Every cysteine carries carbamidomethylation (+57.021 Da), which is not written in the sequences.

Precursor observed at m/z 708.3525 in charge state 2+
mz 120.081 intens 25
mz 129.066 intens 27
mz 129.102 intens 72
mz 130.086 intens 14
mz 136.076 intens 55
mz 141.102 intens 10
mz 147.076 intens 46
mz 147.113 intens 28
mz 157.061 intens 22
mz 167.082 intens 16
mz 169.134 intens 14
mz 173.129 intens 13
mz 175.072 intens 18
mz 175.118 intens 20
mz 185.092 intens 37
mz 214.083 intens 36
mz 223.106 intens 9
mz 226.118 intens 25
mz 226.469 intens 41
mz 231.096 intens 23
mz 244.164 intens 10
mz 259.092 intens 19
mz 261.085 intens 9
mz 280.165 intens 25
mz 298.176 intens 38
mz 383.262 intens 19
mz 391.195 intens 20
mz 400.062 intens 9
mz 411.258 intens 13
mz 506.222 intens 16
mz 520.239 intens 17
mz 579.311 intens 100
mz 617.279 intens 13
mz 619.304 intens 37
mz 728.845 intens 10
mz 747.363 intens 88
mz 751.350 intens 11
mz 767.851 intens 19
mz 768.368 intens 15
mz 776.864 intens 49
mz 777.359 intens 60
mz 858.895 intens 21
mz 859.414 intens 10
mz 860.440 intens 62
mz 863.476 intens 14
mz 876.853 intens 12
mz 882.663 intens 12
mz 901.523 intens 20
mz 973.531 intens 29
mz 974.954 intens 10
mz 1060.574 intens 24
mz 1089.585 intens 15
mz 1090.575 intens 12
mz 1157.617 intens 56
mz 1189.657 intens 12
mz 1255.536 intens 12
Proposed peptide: EEPSLIQIDSER (99%)
Cleavages seen: 9 of 11 | Observed mass: 1414.690 Da
Matched peaks: {"175.12": "y1", "231.10": "a2", "259.09": "b2", "280.17": "int. PSL-H2O", "298.18": "int. PSL", "391.20": "y3", "411.26": "int. PSLI", "506.22": "y4", "579.31": "y10++", "619.30": "y5", "747.36": "y6", "860.44": "y7", "973.53": "y8", "1060.57": "y9", "1157.62": "y10"}

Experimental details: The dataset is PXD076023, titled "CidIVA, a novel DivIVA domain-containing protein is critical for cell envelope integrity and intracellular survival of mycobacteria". Experimental condition: organism: Mycobacterium smegmatis; material: cell lysate immunoprecipitate; treatment: anti-FLAG pull-down; time: 12 h growth. Proteolytic enzyme: trypsin. Peptides were fragmented with HCD and the spectra were recorded on orbitrap.